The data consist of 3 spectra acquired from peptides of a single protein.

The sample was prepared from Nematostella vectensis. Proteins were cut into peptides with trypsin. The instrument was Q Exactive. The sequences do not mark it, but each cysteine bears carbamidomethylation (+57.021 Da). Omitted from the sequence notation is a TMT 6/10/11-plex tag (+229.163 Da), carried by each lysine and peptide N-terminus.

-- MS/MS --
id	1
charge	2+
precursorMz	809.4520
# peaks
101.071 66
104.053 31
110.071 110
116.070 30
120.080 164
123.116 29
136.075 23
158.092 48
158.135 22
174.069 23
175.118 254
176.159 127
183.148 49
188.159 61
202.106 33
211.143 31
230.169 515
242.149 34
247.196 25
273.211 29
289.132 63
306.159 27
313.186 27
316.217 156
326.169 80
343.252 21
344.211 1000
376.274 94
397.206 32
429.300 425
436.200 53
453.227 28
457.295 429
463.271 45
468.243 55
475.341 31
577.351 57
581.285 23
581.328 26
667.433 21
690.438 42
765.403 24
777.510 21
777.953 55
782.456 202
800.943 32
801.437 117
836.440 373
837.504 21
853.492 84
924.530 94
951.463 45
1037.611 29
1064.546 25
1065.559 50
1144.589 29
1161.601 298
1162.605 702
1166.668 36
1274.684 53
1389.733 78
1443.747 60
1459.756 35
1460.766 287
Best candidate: NIPLDAALQFMR
Certainty: 99%
Assignments: 175.118 y1, 306.159 y2, 453.227 y3, 581.285 y4, 765.403 y6, 836.440 y7, 951.463 y8, 1064.546 y9, 1161.601 y10, 1274.684 y11, 344.211 b1, 457.295 b2, 667.433 b4, 782.456 b5, 853.492 b6, 924.530 b7, 1037.611 b8, 158.092 y1-NH3, 289.132 y2-NH3, 436.200 y3-NH3, 316.217 a1, 429.300 a2, 800.943 prec-NH3^2, 183.148 IP-CO internal, 211.143 IP internal, 242.149 LQ internal, 313.186 ALQ internal, 326.169 PLD internal, 397.206 PLDA internal, 468.243 PLDAA internal, 581.328 PLDAAL internal, 101.071 imm. Q, 104.053 imm. M, 120.080 imm. F, 230.169 intact tag

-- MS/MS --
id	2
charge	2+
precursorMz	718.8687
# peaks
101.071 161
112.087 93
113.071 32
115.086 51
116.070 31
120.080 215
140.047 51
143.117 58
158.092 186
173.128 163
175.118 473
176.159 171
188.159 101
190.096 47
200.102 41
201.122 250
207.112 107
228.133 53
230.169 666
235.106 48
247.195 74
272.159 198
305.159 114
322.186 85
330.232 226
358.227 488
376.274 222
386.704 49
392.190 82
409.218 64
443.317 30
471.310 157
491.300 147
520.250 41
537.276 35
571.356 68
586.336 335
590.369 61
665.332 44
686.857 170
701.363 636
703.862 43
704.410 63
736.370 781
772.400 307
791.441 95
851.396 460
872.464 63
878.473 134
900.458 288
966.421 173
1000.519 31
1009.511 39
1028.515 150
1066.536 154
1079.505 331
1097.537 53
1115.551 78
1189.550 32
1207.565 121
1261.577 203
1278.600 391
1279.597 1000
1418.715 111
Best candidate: QLDDAQQSFR
Certainty: 99%
Assignments: 175.118 y1, 322.186 y2, 409.218 y3, 537.276 y4, 665.332 y5, 736.370 y6, 851.396 y7, 966.421 y8, 1079.505 y9, 358.227 b1, 471.310 b2, 586.336 b3, 701.363 b4, 772.400 b5, 900.458 b6, 1028.515 b7, 1115.551 b8, 158.092 y1-NH3, 305.159 y2-NH3, 392.190 y3-NH3, 520.250 y4-NH3, 1097.537 b8-H2O, 330.232 a1, 443.317 a2, 872.464 a6, 1000.519 a7, 200.102 AQ internal, 207.112 SF-CO internal, 235.106 SF internal, 101.071 imm. Q, 112.087 imm. R-NH3, 120.080 imm. F, 230.169 intact tag

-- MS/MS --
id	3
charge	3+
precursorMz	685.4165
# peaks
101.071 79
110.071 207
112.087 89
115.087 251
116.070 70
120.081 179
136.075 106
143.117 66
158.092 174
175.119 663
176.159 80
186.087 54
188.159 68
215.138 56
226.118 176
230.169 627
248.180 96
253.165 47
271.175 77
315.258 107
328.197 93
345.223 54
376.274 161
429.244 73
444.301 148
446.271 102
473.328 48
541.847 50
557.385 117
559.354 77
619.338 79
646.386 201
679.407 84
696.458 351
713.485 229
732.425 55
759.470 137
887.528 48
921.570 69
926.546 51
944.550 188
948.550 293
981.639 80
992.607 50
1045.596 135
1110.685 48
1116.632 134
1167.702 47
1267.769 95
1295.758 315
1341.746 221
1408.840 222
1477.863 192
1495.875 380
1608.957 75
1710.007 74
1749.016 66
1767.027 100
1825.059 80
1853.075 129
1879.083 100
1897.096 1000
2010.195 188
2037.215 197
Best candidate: LTLRPQATGQLSITGLR
Certainty: 99%
Assignments: 175.119 y1, 345.223 y3, 446.271 y4, 559.354 y5, 646.386 y6, 759.470 y7, 887.528 y8, 944.550 y9, 1045.596 y10, 1116.632 y11, 1341.746 y13, 444.301 b2, 557.385 b3, 713.485 b4, 1110.685 b8, 1167.702 b9, 1295.758 b10, 1408.840 b11, 1495.875 b12, 1608.957 b13, 1710.007 b14, 1767.027 b15, 158.092 y1-NH3, 271.175 y2-NH3, 328.197 y3-NH3, 429.244 y4-NH3, 926.546 y9-H2O, 696.458 b4-NH3, 921.570 b6-NH3, 992.607 b7-NH3, 1477.863 b12-H2O, 1749.016 b15-H2O, 315.258 a1, 1267.769 a10, 679.407 prec-H2O^3, 186.087 GQ internal, 215.138 TL internal, 226.118 PQ internal, 101.071 imm. Q, 112.087 imm. R-NH3, 230.169 intact tag

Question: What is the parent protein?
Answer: TPPC8 first Ig-like domain-containing protein (NEMVEDRAFT_v1g90859, A7RRE9).

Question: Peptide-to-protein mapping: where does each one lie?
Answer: NIPLDAALQFMR (515-526), QLDDAQQSFR (614-623), LTLRPQATGQLSITGLR (832-848).

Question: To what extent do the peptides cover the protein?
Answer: In residues: 39 of 965, or 4%.